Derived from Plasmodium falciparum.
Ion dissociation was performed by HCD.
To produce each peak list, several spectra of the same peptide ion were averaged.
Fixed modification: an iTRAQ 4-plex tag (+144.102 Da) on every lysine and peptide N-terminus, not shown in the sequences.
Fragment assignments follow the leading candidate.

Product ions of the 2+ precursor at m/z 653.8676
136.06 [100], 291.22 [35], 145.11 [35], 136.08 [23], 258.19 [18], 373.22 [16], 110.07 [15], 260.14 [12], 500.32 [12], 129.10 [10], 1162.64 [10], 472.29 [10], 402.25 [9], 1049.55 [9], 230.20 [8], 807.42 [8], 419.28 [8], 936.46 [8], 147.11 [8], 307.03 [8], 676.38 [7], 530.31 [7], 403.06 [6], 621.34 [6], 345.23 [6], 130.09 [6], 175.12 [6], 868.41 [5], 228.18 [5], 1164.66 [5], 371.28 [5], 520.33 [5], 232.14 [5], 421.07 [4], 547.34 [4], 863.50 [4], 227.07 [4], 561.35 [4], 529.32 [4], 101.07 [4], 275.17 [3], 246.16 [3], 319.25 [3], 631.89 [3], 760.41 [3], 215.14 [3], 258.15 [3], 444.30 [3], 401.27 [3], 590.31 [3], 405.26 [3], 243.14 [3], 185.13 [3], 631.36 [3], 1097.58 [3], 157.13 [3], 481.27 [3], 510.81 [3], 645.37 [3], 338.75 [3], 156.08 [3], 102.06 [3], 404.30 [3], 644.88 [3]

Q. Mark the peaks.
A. 101.07 -> Imm-Q, 102.06 -> Imm-E, 145.11 -> cleaved tag, 230.20 -> a1, 258.19 -> b1, 291.22 -> y1, 371.28 -> b2, 401.27 -> y2-H2O, 402.25 -> y2-NH3, 419.28 -> y2, 500.32 -> b3, 529.32 -> y3-H2O, 530.31 -> y3-NH3, 547.34 -> y3, 676.38 -> y4, 760.41 -> b5, 807.42 -> y5, 936.46 -> y6, 1049.55 -> y7

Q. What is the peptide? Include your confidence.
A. LIEMEQQK
Estimated confidence: 0.99